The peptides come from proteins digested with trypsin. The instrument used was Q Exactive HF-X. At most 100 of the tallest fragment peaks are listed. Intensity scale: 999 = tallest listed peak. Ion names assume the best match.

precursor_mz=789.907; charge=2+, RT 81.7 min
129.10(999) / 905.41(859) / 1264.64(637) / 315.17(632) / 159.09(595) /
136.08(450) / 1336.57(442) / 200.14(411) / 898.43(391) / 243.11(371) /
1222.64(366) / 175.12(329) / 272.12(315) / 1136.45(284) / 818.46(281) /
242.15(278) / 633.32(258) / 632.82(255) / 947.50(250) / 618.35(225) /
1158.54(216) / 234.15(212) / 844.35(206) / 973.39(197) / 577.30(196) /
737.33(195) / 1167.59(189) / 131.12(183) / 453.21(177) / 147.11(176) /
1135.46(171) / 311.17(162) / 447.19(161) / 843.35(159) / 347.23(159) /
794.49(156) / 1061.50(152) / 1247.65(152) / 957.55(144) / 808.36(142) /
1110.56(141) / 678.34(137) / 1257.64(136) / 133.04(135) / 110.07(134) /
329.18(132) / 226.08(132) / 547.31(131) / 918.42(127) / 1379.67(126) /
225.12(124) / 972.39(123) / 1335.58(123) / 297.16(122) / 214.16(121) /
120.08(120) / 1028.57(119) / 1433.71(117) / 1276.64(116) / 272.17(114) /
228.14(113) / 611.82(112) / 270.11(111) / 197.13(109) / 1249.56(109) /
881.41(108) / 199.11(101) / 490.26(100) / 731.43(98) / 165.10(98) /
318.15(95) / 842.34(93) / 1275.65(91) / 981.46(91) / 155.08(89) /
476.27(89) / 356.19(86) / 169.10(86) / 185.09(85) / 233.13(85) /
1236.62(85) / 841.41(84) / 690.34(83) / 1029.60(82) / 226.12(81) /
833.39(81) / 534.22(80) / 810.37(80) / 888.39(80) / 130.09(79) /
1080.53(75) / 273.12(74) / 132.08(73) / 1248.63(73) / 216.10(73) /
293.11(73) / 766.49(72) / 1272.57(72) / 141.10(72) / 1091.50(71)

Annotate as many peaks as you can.
147.11 is y1 | 234.15 is y2 | 347.23 is y3 | 476.27 is y4 | 547.31 is y5 | 618.35 is y6 | 731.43 is y7 | 818.46 is y8 | 947.50 is y9 | 1110.56 is y10 | 1167.59 is y11 | 1264.64 is y12 | 632.82 is y12^2 | 1379.67 is y13 | 690.34 is y13^2 | 200.14 is b2 | 315.17 is b3 | 129.10 is y1-H2O | 130.09 is y1-NH3 | 297.16 is b3-H2O | 270.11 is int. DPG | 272.12 is int. AAE | 318.15 is int. PGY | 447.19 is int. PGYE | 534.22 is int. PGYES | 136.08 is Imm-Y | 633.32 is y12^2 isotope

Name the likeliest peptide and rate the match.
{"AKDPGYESIAAELSK": "high"}
Looks chimeric with: QISLSHTTVQNPYGYSELSSR, 3+, precursor 789.72. Ions: 175.12 is y1 | 242.15 is b2 | 329.18 is b3 | 678.34 is y6 | 898.43 is y8 | 1061.50 is y9 | 1158.54 is y10